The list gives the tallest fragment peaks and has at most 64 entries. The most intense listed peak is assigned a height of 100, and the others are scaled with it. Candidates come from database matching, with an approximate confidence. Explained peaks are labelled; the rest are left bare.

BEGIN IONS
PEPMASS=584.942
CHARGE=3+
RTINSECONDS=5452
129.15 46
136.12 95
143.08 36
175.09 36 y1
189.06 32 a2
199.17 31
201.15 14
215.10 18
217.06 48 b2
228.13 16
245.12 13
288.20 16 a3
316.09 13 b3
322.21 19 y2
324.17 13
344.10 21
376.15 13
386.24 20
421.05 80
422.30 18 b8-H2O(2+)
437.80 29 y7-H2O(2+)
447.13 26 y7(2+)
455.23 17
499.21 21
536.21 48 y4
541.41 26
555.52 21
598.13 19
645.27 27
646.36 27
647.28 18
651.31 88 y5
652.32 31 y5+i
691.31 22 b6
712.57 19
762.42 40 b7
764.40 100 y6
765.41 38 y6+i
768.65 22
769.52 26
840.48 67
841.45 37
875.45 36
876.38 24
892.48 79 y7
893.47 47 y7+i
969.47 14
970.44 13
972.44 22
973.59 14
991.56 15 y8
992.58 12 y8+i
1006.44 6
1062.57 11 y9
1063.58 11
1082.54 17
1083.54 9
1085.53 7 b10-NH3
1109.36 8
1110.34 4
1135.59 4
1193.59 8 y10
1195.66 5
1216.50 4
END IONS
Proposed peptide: SEVDEMAVQLDDVFR [near certain, 99%]
Monoisotopic mass: 1751.8036 Da
Share of listed intensity explained: 45%
Cleavages seen: 11 of 14
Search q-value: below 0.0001
From protein: MORC family CW-type zinc finger protein 3 (Morc3, F7BJB9)
Residues: 810-824

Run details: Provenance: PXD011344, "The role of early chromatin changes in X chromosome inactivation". Organism(s): Mus musculus. Sample details: strain: TX1072 female embryonic stem cell line or derived clone; material: embryonic stem cell nuclear extract; extract: anti-FLAG immunoprecipitation, on-bead digest. Proteins were subjected to digestion with trypsin. MS instrument: Orbitrap Fusion | fragmentation: HCD. Fragment tolerance: 0.5 m/z.